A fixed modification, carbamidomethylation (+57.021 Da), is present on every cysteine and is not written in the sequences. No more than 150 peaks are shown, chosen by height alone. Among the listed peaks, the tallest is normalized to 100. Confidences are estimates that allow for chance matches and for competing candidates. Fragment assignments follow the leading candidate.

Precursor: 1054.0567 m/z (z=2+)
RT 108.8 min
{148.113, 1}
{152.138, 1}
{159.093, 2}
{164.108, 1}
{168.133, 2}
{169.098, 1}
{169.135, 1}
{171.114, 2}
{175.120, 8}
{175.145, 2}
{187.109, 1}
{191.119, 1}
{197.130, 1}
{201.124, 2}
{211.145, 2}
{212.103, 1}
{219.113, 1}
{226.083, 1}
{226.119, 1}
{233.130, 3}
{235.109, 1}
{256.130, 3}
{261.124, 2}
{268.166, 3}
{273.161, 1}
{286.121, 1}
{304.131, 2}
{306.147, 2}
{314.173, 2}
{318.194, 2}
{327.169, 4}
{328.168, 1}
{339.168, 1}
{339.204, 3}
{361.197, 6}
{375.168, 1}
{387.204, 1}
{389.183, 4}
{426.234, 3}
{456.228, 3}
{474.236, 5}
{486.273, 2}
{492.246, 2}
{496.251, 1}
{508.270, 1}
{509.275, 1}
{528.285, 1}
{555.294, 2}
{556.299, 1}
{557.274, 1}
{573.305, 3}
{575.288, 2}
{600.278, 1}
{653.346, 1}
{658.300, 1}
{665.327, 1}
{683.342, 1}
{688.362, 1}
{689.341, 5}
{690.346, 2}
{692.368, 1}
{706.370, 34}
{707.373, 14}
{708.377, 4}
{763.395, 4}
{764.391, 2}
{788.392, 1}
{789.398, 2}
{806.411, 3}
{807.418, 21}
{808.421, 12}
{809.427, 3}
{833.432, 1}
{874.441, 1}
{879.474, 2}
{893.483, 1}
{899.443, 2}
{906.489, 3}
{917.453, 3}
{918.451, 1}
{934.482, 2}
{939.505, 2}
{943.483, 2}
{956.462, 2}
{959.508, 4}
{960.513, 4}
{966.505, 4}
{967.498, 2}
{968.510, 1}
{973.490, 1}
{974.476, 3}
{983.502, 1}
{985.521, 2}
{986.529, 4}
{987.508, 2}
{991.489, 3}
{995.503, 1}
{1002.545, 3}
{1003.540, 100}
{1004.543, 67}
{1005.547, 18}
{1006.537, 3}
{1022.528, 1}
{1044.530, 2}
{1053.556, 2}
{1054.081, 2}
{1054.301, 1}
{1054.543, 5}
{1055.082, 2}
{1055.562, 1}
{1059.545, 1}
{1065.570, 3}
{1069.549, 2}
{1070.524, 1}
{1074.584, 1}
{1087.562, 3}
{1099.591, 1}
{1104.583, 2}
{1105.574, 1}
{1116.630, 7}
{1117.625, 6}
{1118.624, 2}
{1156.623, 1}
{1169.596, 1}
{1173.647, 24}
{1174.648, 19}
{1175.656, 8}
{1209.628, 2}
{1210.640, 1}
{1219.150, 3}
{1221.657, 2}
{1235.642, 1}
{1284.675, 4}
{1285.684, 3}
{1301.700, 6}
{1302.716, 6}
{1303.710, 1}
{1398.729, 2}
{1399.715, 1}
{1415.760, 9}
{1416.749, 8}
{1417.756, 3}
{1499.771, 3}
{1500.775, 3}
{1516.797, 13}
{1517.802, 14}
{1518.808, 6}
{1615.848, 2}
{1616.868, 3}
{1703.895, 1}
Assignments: y1 = 175.120 | y2 = 361.197 | y3 = 508.270 | y5 = 706.370 | y6 = 807.418 | y7 = 906.489 | y8 = 1003.540 | y9 = 1116.630 | y10 = 1173.647 | y11 = 1301.700 | y12 = 1415.760 | y13 = 1516.797 | b2 = 171.114 | b5 = 492.246 | b7 = 692.368 | b8 = 806.411 | b10 = 991.489 | b11 = 1104.583 | y5-H2O = 688.362 | y5-NH3 = 689.341 | y6-H2O = 789.398 | y8-H2O = 985.521 | y9-NH3 = 1099.591 | y10-NH3 = 1156.623 | y11-NH3 = 1284.675 | y12-NH3 = 1398.729 | y13-NH3 = 1499.771 | b4-H2O = 387.204 | b5-H2O = 474.236 | b6-H2O = 573.305 | b8-H2O = 788.392 | b10-H2O = 973.490 | int. SV-H2O = 169.098 | int. PV-CO = 169.135 | int. SV = 187.109 | int. AF-CO = 191.119 | int. PV = 197.130 | int. VT = 201.124 | int. LP = 211.145 | int. AF = 219.113 | int. FS = 235.109 | int. GLP = 268.166 | int. AFS = 306.147 | imm W = 159.093 | y5-NH3 isotope = 690.346 | y5 isotope = 707.373 | y5 2nd isotope = 708.377 | y6 isotope = 808.421 | y6 2nd isotope = 809.427 | y8 isotope = 1004.543 | y8 2nd isotope = 1005.547 | y9 isotope = 1117.625 | y9 2nd isotope = 1118.624 | y10 isotope = 1174.648 | y10 2nd isotope = 1175.656 | y11-NH3 isotope = 1285.684 | y13-NH3 isotope = 1500.775 | y13 isotope = 1517.802 | y13 2nd isotope = 1518.808
Suggested sequence: VAFSSVTNQGLPVTPTFWR
Estimated probability: 99%
Modifications: none
Elemental formula: C98H147N25O27
Monoisotopic mass: 2106.0898 Da
Bonds covered: 14 of 18
Protein: Myb-binding protein 1A (MYBBP1A, Q9BQG0)
Protein positions: 375-393
Organism: Homo sapiens

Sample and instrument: Sample organism: Homo sapiens. Fragmented using HCD.